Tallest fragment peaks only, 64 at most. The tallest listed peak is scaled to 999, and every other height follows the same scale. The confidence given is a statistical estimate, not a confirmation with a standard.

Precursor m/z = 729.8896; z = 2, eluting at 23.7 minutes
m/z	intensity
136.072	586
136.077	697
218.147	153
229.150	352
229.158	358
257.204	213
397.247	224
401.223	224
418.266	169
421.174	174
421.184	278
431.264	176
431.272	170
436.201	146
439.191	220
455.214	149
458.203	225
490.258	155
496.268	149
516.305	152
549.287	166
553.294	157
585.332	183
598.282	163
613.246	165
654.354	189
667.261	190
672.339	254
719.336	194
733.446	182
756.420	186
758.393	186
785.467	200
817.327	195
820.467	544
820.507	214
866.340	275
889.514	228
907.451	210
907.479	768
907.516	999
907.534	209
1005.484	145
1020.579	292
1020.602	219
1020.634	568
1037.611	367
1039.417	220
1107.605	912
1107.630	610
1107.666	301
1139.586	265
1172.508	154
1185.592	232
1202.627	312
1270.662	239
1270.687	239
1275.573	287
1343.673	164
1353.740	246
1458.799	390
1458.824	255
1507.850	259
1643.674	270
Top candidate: STYSLSSTLTLSKA
Confidence: very strong
Other candidates: none in contention
Modifications: none
Bond coverage: 8 of 13
Measured neutral mass: 1457.765 Da
Residues the ladder does not order: S1-T2, T8-T10, L11-S12, K13-A14
Fragment ions:
| m/z | ion |
|---|---|
| 218.147 | y2 |
| 418.266 | y4 |
| 733.446 | y7 |
| 820.467 | y8 |
| 907.516 | y9 |
| 1020.602 | y10 |
| 1107.630 | y11 |
| 1270.687 | y12 |
| 439.191 | b4 |
| 889.514 | y9-H2O |
| 1353.740 | y13-H2O |
| 421.174 | b4-H2O |
| 136.077 | imm(Y) |

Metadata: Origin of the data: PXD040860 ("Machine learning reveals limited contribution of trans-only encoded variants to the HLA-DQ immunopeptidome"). Organism(s): Homo sapiens. Recorded for this sample: run type: fraction series; strain: IHW09052; material: HLA-homozygous B lymphoblastoid cells; medium: RPMI with 15% fetal bovine serum and sodium pyruvate; extract: HLA-DQ-bound peptides (SPVL3 antibody affinity eluate); fraction: RP-HPLC fraction 21. Enzyme: none (no digestion step). Run on TripleTOF 5600.